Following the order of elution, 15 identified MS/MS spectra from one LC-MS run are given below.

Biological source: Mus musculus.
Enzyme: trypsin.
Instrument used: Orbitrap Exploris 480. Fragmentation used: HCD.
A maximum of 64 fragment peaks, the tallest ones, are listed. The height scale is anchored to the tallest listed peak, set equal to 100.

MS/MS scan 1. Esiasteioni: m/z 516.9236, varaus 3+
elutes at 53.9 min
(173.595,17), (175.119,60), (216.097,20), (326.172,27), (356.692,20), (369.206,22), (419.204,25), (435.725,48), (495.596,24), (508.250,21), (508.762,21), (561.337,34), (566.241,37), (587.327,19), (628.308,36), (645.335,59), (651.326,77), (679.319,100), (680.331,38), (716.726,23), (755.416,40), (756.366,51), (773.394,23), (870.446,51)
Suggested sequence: FRDM[+15.9949]LPQQNIDR
Match probability: 99%
PTMs: oxidation on M4 | Protein match: Stimulator of interferon genes protein (Sting1, Q3TBT3)
Peak labels:
(173.595,17) = unassigned, (175.119,60) = y1, (216.097,20) = unassigned, (326.172,27) = unassigned, (356.692,20) = unassigned, (369.206,22) = unassigned, (419.204,25) = b3, (435.725,48) = y7^2, (495.596,24) = parent-CH4SO^3, (508.250,21) = unassigned, (508.762,21) = unassigned, (561.337,34) = unassigned, (566.241,37) = b4, (587.327,19) = unassigned, (628.308,36) = y5-NH3, (645.335,59) = y5, (651.326,77) = a5, (679.319,100) = b5, (680.331,38) = unassigned, (716.726,23) = unassigned, (755.416,40) = unassigned, (756.366,51) = y6-NH3, (773.394,23) = y6, (870.446,51) = y7

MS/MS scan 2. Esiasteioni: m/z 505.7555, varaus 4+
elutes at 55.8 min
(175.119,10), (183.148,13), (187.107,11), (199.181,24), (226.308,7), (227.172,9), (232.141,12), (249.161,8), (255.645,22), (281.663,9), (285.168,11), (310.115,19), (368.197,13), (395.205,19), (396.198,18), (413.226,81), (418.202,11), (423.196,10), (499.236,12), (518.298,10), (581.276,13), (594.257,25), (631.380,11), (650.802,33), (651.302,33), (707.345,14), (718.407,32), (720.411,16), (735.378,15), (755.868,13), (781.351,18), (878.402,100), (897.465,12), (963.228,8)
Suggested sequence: QRQPPLLGDHPAEYGEGR
Match probability: 99%
PTMs: none | Protein match: Heterogeneous nuclear ribonucleoprotein L (Hnrnpl, G5E924)
Peak labels:
(175.119,10) = y1, (183.148,13) = unassigned, (187.107,11) = unassigned, (199.181,24) = unassigned, (226.308,7) = unassigned, (227.172,9) = unassigned, (232.141,12) = y2, (249.161,8) = unassigned, (255.645,22) = b4^2, (281.663,9) = unassigned, (285.168,11) = b2, (310.115,19) = GDH internal, (368.197,13) = unassigned, (395.205,19) = unassigned, (396.198,18) = b3-NH3, (413.226,81) = b3, (418.202,11) = y4, (423.196,10) = unassigned, (499.236,12) = y9-H2O^2, (518.298,10) = unassigned, (581.276,13) = y5, (594.257,25) = y11^2, (631.380,11) = unassigned, (650.802,33) = y12^2, (651.302,33) = y12^2 iso1, (707.345,14) = y13^2, (718.407,32) = unassigned, (720.411,16) = b6, (735.378,15) = unassigned, (755.868,13) = y14^2, (781.351,18) = y7, (878.402,100) = y8, (897.465,12) = unassigned, (963.228,8) = unassigned

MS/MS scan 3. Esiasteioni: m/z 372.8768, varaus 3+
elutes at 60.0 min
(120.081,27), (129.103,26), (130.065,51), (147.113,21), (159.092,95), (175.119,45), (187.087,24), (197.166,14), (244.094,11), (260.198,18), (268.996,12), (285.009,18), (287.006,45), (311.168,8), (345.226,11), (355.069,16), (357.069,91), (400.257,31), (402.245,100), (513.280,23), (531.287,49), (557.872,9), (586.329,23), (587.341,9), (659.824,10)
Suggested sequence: KGTLWEGGIR
Match probability: 99%
PTMs: none | Protein match: Arylsulfatase B (Arsb, P50429)
Peak labels:
(120.081,27) = unassigned, (129.103,26) = unassigned, (130.065,51) = unassigned, (147.113,21) = unassigned, (159.092,95) = W immonium, (175.119,45) = y1, (187.087,24) = unassigned, (197.166,14) = unassigned, (244.094,11) = EGG internal, (260.198,18) = unassigned, (268.996,12) = unassigned, (285.009,18) = unassigned, (287.006,45) = unassigned, (311.168,8) = y8^3, (345.226,11) = y3, (355.069,16) = unassigned, (357.069,91) = unassigned, (400.257,31) = b4, (402.245,100) = y4, (513.280,23) = y5-H2O, (531.287,49) = y5, (557.872,9) = unassigned, (586.329,23) = b5, (587.341,9) = unassigned, (659.824,10) = unassigned

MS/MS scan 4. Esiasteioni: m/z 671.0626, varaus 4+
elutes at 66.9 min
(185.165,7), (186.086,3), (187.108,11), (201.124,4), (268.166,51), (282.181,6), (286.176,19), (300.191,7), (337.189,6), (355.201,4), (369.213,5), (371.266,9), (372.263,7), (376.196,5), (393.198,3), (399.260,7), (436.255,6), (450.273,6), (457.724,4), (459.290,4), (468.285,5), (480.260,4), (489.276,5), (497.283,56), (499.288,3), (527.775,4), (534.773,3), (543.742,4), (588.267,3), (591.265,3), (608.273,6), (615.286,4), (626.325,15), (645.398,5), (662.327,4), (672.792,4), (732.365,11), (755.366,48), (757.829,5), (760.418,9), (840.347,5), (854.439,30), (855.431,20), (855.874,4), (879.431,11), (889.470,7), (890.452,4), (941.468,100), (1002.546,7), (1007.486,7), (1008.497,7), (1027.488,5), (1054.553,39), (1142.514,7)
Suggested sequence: SKDHFGLEGDEESTM[+15.9949]LEDSVSPKK
Match probability: 90%
PTMs: oxidation on M15 | Protein match: Talin-1 (Tln1, P26039)
Peak labels:
(185.165,7) = unassigned, (186.086,3) = unassigned, (187.108,11) = unassigned, (201.124,4) = unassigned, (268.166,51) = unassigned, (282.181,6) = unassigned, (286.176,19) = unassigned, (300.191,7) = unassigned, (337.189,6) = unassigned, (355.201,4) = unassigned, (369.213,5) = unassigned, (371.266,9) = unassigned, (372.263,7) = y3, (376.196,5) = unassigned, (393.198,3) = b7^2, (399.260,7) = unassigned, (436.255,6) = unassigned, (450.273,6) = unassigned, (457.724,4) = b8^2, (459.290,4) = y4, (468.285,5) = unassigned, (480.260,4) = unassigned, (489.276,5) = unassigned, (497.283,56) = unassigned, (499.288,3) = unassigned, (527.775,4) = unassigned, (534.773,3) = unassigned, (543.742,4) = b10^2, (588.267,3) = unassigned, (591.265,3) = unassigned, (608.273,6) = b11^2, (615.286,4) = b5, (626.325,15) = unassigned, (645.398,5) = y6, (662.327,4) = unassigned, (672.792,4) = b12^2, (732.365,11) = unassigned, (755.366,48) = unassigned, (757.829,5) = b14-H2O^2, (760.418,9) = y7, (840.347,5) = b15^2, (854.439,30) = unassigned, (855.431,20) = unassigned, (855.874,4) = y15^2, (879.431,11) = unassigned, (889.470,7) = y8, (890.452,4) = unassigned, (941.468,100) = unassigned, (1002.546,7) = y9, (1007.486,7) = unassigned, (1008.497,7) = unassigned, (1027.488,5) = unassigned, (1054.553,39) = unassigned, (1142.514,7) = unassigned
Likely co-fragmented peptide: VSVISVEEPPQR (2+, m/z 670.37): b2 187.108, b3 286.176, b4 399.260, y4 497.283, y5 626.325, y6 755.366, y7 854.439, y8 941.468, y9 1054.553

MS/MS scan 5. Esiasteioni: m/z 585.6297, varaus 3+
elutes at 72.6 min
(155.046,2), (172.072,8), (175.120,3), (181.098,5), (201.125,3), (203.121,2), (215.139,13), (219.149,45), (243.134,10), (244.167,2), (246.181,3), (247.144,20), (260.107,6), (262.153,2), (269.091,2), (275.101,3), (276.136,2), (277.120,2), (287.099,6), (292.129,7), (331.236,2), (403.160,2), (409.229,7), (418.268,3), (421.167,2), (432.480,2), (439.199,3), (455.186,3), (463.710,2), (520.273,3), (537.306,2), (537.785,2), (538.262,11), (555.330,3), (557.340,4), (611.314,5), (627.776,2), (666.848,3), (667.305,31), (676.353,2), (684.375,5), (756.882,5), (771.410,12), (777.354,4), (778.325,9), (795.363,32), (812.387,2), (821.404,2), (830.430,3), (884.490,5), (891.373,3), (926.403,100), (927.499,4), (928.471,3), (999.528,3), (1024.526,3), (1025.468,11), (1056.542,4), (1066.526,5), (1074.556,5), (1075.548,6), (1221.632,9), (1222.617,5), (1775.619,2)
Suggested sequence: IEYQFFEDKHSAIK
Match probability: 99%
PTMs: none | Protein match: UDP-glucose:glycoprotein glucosyltransferase 1 (Uggt1, Q6P5E4)
Peak labels:
(155.046,2) = unassigned, (172.072,8) = unassigned, (175.120,3) = unassigned, (181.098,5) = unassigned, (201.125,3) = y4-NH3^2, (203.121,2) = unassigned, (215.139,13) = a2, (219.149,45) = unassigned, (243.134,10) = b2, (244.167,2) = unassigned, (246.181,3) = unassigned, (247.144,20) = unassigned, (260.107,6) = unassigned, (262.153,2) = unassigned, (269.091,2) = unassigned, (275.101,3) = unassigned, (276.136,2) = unassigned, (277.120,2) = unassigned, (287.099,6) = unassigned, (292.129,7) = unassigned, (331.236,2) = y3, (403.160,2) = unassigned, (409.229,7) = unassigned, (418.268,3) = y4, (421.167,2) = unassigned, (432.480,2) = unassigned, (439.199,3) = unassigned, (455.186,3) = unassigned, (463.710,2) = unassigned, (520.273,3) = unassigned, (537.306,2) = unassigned, (537.785,2) = y9^2, (538.262,11) = unassigned, (555.330,3) = y5, (557.340,4) = unassigned, (611.314,5) = y10^2, (627.776,2) = unassigned, (666.848,3) = unassigned, (667.305,31) = unassigned, (676.353,2) = unassigned, (684.375,5) = unassigned, (756.882,5) = y12^2, (771.410,12) = unassigned, (777.354,4) = unassigned, (778.325,9) = unassigned, (795.363,32) = unassigned, (812.387,2) = unassigned, (821.404,2) = y13^2, (830.430,3) = unassigned, (884.490,5) = unassigned, (891.373,3) = unassigned, (926.403,100) = unassigned, (927.499,4) = y8, (928.471,3) = unassigned, (999.528,3) = unassigned, (1024.526,3) = unassigned, (1025.468,11) = unassigned, (1056.542,4) = unassigned, (1066.526,5) = unassigned, (1074.556,5) = y9, (1075.548,6) = unassigned, (1221.632,9) = y10, (1222.617,5) = unassigned, (1775.619,2) = unassigned
Likely co-fragmented peptide: NGDLSFQYVK (2+, m/z 585.79): b2 172.072, y2 246.181, b3 287.099, y4 537.306, y5 684.375, y6 771.410, y7 884.490, y9 1056.542

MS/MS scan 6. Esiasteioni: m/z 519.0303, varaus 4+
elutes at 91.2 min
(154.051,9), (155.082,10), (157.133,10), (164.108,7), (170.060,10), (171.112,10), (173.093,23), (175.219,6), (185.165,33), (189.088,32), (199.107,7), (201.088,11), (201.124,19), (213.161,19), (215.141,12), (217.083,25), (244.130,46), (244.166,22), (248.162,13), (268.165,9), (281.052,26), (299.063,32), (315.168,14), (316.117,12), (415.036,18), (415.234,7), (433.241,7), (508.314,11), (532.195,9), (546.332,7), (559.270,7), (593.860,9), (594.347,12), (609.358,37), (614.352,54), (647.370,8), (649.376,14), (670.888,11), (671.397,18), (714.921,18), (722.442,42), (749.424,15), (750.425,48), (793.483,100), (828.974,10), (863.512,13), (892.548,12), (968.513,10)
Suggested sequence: SEAEDILETEKTKLELPK
Match probability: 90%
PTMs: none | Protein match: Plasminogen receptor (KT) (Plgrkt, Q9D3P8)
Peak labels:
(154.051,9) = unassigned, (155.082,10) = unassigned, (157.133,10) = unassigned, (164.108,7) = unassigned, (170.060,10) = unassigned, (171.112,10) = unassigned, (173.093,23) = unassigned, (175.219,6) = unassigned, (185.165,33) = unassigned, (189.088,32) = a2, (199.107,7) = unassigned, (201.088,11) = unassigned, (201.124,19) = unassigned, (213.161,19) = unassigned, (215.141,12) = unassigned, (217.083,25) = b2, (244.130,46) = unassigned, (244.166,22) = y2, (248.162,13) = unassigned, (268.165,9) = unassigned, (281.052,26) = unassigned, (299.063,32) = unassigned, (315.168,14) = unassigned, (316.117,12) = unassigned, (415.036,18) = unassigned, (415.234,7) = unassigned, (433.241,7) = unassigned, (508.314,11) = unassigned, (532.195,9) = b5, (546.332,7) = unassigned, (559.270,7) = unassigned, (593.860,9) = y10^2, (594.347,12) = unassigned, (609.358,37) = unassigned, (614.352,54) = unassigned, (647.370,8) = unassigned, (649.376,14) = y11-H2O^2, (670.888,11) = unassigned, (671.397,18) = unassigned, (714.921,18) = y12^2, (722.442,42) = unassigned, (749.424,15) = unassigned, (750.425,48) = unassigned, (793.483,100) = unassigned, (828.974,10) = y14^2, (863.512,13) = unassigned, (892.548,12) = unassigned, (968.513,10) = unassigned
Likely co-fragmented peptide: SGVAITFLTK (2+, m/z 518.81): b3 244.130, y2 248.162, b4 315.168, y4 508.314, y6 722.442, y7 793.483, y8 892.548

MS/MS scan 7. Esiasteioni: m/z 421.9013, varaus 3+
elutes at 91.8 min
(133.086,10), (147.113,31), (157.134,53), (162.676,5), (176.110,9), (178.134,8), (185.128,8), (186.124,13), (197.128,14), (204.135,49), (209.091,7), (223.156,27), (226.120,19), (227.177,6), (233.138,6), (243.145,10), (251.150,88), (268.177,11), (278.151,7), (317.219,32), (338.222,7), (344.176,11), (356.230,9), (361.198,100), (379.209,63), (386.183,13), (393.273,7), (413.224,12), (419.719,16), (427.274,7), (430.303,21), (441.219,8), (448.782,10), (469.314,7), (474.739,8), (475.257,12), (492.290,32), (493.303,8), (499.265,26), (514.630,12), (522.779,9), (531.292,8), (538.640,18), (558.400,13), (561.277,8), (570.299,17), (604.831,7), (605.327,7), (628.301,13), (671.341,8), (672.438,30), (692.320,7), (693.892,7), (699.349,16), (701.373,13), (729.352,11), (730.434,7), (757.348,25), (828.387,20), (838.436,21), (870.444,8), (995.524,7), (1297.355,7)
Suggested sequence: ALLQHFIYMK
Match probability: 90%
PTMs: none
Peak labels:
(133.086,10) = unassigned, (147.113,31) = y1, (157.134,53) = a2, (162.676,5) = unassigned, (176.110,9) = unassigned, (178.134,8) = unassigned, (185.128,8) = b2, (186.124,13) = unassigned, (197.128,14) = unassigned, (204.135,49) = unassigned, (209.091,7) = unassigned, (223.156,27) = unassigned, (226.120,19) = unassigned, (227.177,6) = unassigned, (233.138,6) = unassigned, (243.145,10) = unassigned, (251.150,88) = unassigned, (268.177,11) = unassigned, (278.151,7) = y2, (317.219,32) = unassigned, (338.222,7) = unassigned, (344.176,11) = unassigned, (356.230,9) = unassigned, (361.198,100) = unassigned, (379.209,63) = unassigned, (386.183,13) = unassigned, (393.273,7) = unassigned, (413.224,12) = unassigned, (419.719,16) = y6^2, (427.274,7) = unassigned, (430.303,21) = unassigned, (441.219,8) = y3, (448.782,10) = unassigned, (469.314,7) = unassigned, (474.739,8) = unassigned, (475.257,12) = unassigned, (492.290,32) = unassigned, (493.303,8) = unassigned, (499.265,26) = unassigned, (514.630,12) = unassigned, (522.779,9) = unassigned, (531.292,8) = unassigned, (538.640,18) = unassigned, (558.400,13) = unassigned, (561.277,8) = unassigned, (570.299,17) = unassigned, (604.831,7) = unassigned, (605.327,7) = unassigned, (628.301,13) = unassigned, (671.341,8) = unassigned, (672.438,30) = unassigned, (692.320,7) = unassigned, (693.892,7) = unassigned, (699.349,16) = unassigned, (701.373,13) = y5, (729.352,11) = unassigned, (730.434,7) = unassigned, (757.348,25) = unassigned, (828.387,20) = unassigned, (838.436,21) = y6, (870.444,8) = unassigned, (995.524,7) = unassigned, (1297.355,7) = unassigned
Likely co-fragmented peptide: HLQLAIRNDEELNKLLGK (5+, m/z 421.64): y2 204.135, b2 251.150, y3 317.219, b3 379.209, y4 430.303, y5 558.400, y6 672.438

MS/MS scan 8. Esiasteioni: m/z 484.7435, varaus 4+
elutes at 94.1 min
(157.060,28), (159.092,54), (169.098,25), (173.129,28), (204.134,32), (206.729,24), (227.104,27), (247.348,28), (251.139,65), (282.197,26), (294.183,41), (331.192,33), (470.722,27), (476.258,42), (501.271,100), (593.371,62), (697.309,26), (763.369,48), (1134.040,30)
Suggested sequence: QFHFHGWPEVGIPAEGK
Match probability: 90%
PTMs: none | Protein match: Receptor-type tyrosine-protein phosphatase epsilon (Ptpre, P49446)
Peak labels:
(157.060,28) = unassigned, (159.092,54) = W immonium, (169.098,25) = PA internal, (173.129,28) = unassigned, (204.134,32) = y2, (206.729,24) = unassigned, (227.104,27) = PE internal, (247.348,28) = unassigned, (251.139,65) = y5^2, (282.197,26) = unassigned, (294.183,41) = unassigned, (331.192,33) = unassigned, (470.722,27) = b7^2, (476.258,42) = unassigned, (501.271,100) = y5, (593.371,62) = unassigned, (697.309,26) = b5, (763.369,48) = unassigned, (1134.040,30) = unassigned

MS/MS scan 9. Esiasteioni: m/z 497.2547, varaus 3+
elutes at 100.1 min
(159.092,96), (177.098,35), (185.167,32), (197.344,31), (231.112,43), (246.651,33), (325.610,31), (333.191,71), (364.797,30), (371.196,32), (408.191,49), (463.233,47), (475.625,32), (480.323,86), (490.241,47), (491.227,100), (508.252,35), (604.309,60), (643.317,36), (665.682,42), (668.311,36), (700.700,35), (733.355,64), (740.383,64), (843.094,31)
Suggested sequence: QELHLEPFYWK
Match probability: 99%
PTMs: none | Protein match: Laminin subunit alpha-2 (Lama2, Q60675)
Peak labels:
(159.092,96) = W immonium, (177.098,35) = unassigned, (185.167,32) = unassigned, (197.344,31) = unassigned, (231.112,43) = unassigned, (246.651,33) = unassigned, (325.610,31) = unassigned, (333.191,71) = y2, (364.797,30) = unassigned, (371.196,32) = b3, (408.191,49) = PFY internal, (463.233,47) = unassigned, (475.625,32) = unassigned, (480.323,86) = unassigned, (490.241,47) = b4-H2O, (491.227,100) = b4-NH3, (508.252,35) = b4, (604.309,60) = b5-NH3, (643.317,36) = y4, (665.682,42) = unassigned, (668.311,36) = unassigned, (700.700,35) = unassigned, (733.355,64) = b6-NH3, (740.383,64) = y5, (843.094,31) = unassigned

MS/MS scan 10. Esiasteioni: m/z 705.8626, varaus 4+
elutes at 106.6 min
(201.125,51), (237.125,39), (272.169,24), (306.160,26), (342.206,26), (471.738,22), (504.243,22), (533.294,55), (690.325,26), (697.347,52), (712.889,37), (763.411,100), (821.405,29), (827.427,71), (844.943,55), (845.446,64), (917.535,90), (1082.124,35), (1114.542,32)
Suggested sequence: EVIKPYDWTYTTDYKGTLLGESLK
Match probability: 90%
PTMs: none | Protein match: TIP41-like protein (Tiprl, Q8BH58)
Peak labels:
(201.125,51) = a2, (237.125,39) = unassigned, (272.169,24) = unassigned, (306.160,26) = unassigned, (342.206,26) = b3, (471.738,22) = unassigned, (504.243,22) = unassigned, (533.294,55) = y5, (690.325,26) = b11-NH3^2, (697.347,52) = unassigned, (712.889,37) = y13^2, (763.411,100) = y14^2, (821.405,29) = unassigned, (827.427,71) = b7-H2O, (844.943,55) = y15^2, (845.446,64) = b7, (917.535,90) = y9, (1082.124,35) = unassigned, (1114.542,32) = unassigned

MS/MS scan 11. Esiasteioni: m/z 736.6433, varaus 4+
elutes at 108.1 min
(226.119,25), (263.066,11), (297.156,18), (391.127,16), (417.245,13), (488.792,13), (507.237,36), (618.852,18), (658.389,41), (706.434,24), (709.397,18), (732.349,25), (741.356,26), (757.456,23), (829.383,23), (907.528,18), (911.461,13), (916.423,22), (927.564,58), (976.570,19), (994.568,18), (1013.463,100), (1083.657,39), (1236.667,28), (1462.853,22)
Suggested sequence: ILRGPGDVVSIEILPGAAATPSGDDAQAPR
Match probability: 90%
PTMs: none | Protein match: Formin-like protein 1 (Fmnl1, Q9JL26)
Peak labels:
(226.119,25) = PGA internal, (263.066,11) = unassigned, (297.156,18) = QAP internal, (391.127,16) = unassigned, (417.245,13) = unassigned, (488.792,13) = unassigned, (507.237,36) = y10^2, (618.852,18) = b12^2, (658.389,41) = unassigned, (706.434,24) = unassigned, (709.397,18) = b7, (732.349,25) = y16-H2O^2, (741.356,26) = y16^2, (757.456,23) = unassigned, (829.383,23) = y8, (907.528,18) = b9, (911.461,13) = unassigned, (916.423,22) = y9, (927.564,58) = unassigned, (976.570,19) = b10-H2O, (994.568,18) = b10, (1013.463,100) = y10, (1083.657,39) = unassigned, (1236.667,28) = unassigned, (1462.853,22) = b14

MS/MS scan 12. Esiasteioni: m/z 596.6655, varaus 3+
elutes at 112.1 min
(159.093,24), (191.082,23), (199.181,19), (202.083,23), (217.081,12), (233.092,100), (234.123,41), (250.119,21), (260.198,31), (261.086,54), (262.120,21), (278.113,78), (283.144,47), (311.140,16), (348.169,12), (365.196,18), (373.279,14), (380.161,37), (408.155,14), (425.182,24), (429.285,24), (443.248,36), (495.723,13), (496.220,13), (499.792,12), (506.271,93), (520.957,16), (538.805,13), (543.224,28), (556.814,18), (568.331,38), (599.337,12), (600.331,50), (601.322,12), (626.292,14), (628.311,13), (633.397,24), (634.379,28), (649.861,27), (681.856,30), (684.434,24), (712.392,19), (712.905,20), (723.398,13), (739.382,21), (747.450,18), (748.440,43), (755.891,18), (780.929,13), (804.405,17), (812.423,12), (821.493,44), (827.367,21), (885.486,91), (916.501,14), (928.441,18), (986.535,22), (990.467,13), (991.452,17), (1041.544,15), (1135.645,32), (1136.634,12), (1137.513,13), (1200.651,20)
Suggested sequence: LNHLSFSELLKPFSR
Match probability: 90%
PTMs: none | Protein match: Trafficking protein particle complex 8 (Trappc8, A0A286YCX6)
Peak labels:
(159.093,24) = unassigned, (191.082,23) = unassigned, (199.181,19) = unassigned, (202.083,23) = unassigned, (217.081,12) = unassigned, (233.092,100) = unassigned, (234.123,41) = unassigned, (250.119,21) = unassigned, (260.198,31) = unassigned, (261.086,54) = unassigned, (262.120,21) = unassigned, (278.113,78) = unassigned, (283.144,47) = unassigned, (311.140,16) = unassigned, (348.169,12) = b3-NH3, (365.196,18) = b3, (373.279,14) = unassigned, (380.161,37) = unassigned, (408.155,14) = unassigned, (425.182,24) = unassigned, (429.285,24) = unassigned, (443.248,36) = unassigned, (495.723,13) = unassigned, (496.220,13) = unassigned, (499.792,12) = unassigned, (506.271,93) = y4, (520.957,16) = y13^3, (538.805,13) = y9^2, (543.224,28) = unassigned, (556.814,18) = unassigned, (568.331,38) = unassigned, (599.337,12) = unassigned, (600.331,50) = unassigned, (601.322,12) = unassigned, (626.292,14) = unassigned, (628.311,13) = unassigned, (633.397,24) = unassigned, (634.379,28) = y5, (649.861,27) = unassigned, (681.856,30) = unassigned, (684.434,24) = unassigned, (712.392,19) = b6, (712.905,20) = unassigned, (723.398,13) = unassigned, (739.382,21) = unassigned, (747.450,18) = y6, (748.440,43) = unassigned, (755.891,18) = unassigned, (780.929,13) = y13^2, (804.405,17) = unassigned, (812.423,12) = unassigned, (821.493,44) = unassigned, (827.367,21) = unassigned, (885.486,91) = unassigned, (916.501,14) = unassigned, (928.441,18) = b8, (986.535,22) = unassigned, (990.467,13) = unassigned, (991.452,17) = unassigned, (1041.544,15) = b9, (1135.645,32) = unassigned, (1136.634,12) = unassigned, (1137.513,13) = unassigned, (1200.651,20) = unassigned
Likely co-fragmented peptide: YNFYSNLHDIM[+15.9949]LLK (3+, m/z 596.30): y2 260.198, b2 278.113, y3 373.279, b3 425.182, y5 633.397, y7 885.486

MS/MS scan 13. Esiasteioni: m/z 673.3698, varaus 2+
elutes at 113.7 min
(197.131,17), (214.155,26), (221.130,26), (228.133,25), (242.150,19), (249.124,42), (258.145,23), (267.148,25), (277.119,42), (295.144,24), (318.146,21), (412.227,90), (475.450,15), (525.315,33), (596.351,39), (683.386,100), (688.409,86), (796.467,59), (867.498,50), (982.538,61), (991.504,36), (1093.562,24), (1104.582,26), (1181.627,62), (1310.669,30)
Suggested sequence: QLIGMDPVAVFR
Match probability: 90%
PTMs: none | Protein match: Unconventional myosin-IXb (Myo9b, Q9QY06)
Peak labels:
(197.131,17) = unassigned, (214.155,26) = a2, (221.130,26) = unassigned, (228.133,25) = unassigned, (242.150,19) = b2, (249.124,42) = unassigned, (258.145,23) = unassigned, (267.148,25) = unassigned, (277.119,42) = unassigned, (295.144,24) = unassigned, (318.146,21) = unassigned, (412.227,90) = unassigned, (475.450,15) = unassigned, (525.315,33) = unassigned, (596.351,39) = unassigned, (683.386,100) = unassigned, (688.409,86) = y6, (796.467,59) = unassigned, (867.498,50) = unassigned, (982.538,61) = unassigned, (991.504,36) = y9, (1093.562,24) = unassigned, (1104.582,26) = y10, (1181.627,62) = unassigned, (1310.669,30) = unassigned

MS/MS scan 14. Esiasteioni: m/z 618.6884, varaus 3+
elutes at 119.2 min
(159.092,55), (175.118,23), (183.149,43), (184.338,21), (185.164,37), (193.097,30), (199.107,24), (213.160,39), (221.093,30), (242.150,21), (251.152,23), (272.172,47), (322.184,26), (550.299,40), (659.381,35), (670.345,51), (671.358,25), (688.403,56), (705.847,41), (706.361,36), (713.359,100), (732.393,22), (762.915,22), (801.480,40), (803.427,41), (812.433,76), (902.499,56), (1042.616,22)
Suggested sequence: HIALDYVLQINVLQSK
Match probability: 90%
PTMs: none | Protein match: Arf-GAP with coiled-coil, ANK repeat and PH domain-containing protein 2 (Acap2, Q6ZQK5)
Peak labels:
(159.092,55) = unassigned, (175.118,23) = unassigned, (183.149,43) = unassigned, (184.338,21) = unassigned, (185.164,37) = unassigned, (193.097,30) = unassigned, (199.107,24) = unassigned, (213.160,39) = unassigned, (221.093,30) = unassigned, (242.150,21) = unassigned, (251.152,23) = b2, (272.172,47) = unassigned, (322.184,26) = b3, (550.299,40) = b5, (659.381,35) = unassigned, (670.345,51) = unassigned, (671.358,25) = unassigned, (688.403,56) = y6, (705.847,41) = unassigned, (706.361,36) = unassigned, (713.359,100) = b6, (732.393,22) = unassigned, (762.915,22) = unassigned, (801.480,40) = y7, (803.427,41) = unassigned, (812.433,76) = b7, (902.499,56) = unassigned, (1042.616,22) = y9

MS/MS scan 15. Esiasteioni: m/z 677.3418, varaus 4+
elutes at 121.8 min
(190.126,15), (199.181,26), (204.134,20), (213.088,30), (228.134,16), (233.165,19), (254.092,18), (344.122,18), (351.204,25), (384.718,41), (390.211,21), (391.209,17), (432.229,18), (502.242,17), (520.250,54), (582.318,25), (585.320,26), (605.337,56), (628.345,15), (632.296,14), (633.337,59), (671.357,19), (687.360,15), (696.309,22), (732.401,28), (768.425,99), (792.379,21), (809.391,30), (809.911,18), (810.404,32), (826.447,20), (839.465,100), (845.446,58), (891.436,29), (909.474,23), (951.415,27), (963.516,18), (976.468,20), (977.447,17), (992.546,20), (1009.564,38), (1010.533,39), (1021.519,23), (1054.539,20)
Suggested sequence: RFESIPDMLELDHLTVSGDVTFGK
Match probability: 90%
PTMs: none | Protein match: UTP--glucose-1-phosphate uridylyltransferase (Ugp2, Q91ZJ5)
Peak labels:
(190.126,15) = unassigned, (199.181,26) = unassigned, (204.134,20) = y2, (213.088,30) = unassigned, (228.134,16) = unassigned, (233.165,19) = unassigned, (254.092,18) = unassigned, (344.122,18) = unassigned, (351.204,25) = y3, (384.718,41) = unassigned, (390.211,21) = unassigned, (391.209,17) = unassigned, (432.229,18) = unassigned, (502.242,17) = b4-H2O, (520.250,54) = b4, (582.318,25) = unassigned, (585.320,26) = unassigned, (605.337,56) = unassigned, (628.345,15) = unassigned, (632.296,14) = unassigned, (633.337,59) = b5, (671.357,19) = unassigned, (687.360,15) = unassigned, (696.309,22) = unassigned, (732.401,28) = unassigned, (768.425,99) = unassigned, (792.379,21) = b13^2, (809.391,30) = unassigned, (809.911,18) = unassigned, (810.404,32) = y8, (826.447,20) = unassigned, (839.465,100) = unassigned, (845.446,58) = unassigned, (891.436,29) = unassigned, (909.474,23) = y9, (951.415,27) = unassigned, (963.516,18) = unassigned, (976.468,20) = b8, (977.447,17) = unassigned, (992.546,20) = unassigned, (1009.564,38) = unassigned, (1010.533,39) = y10, (1021.519,23) = unassigned, (1054.539,20) = unassigned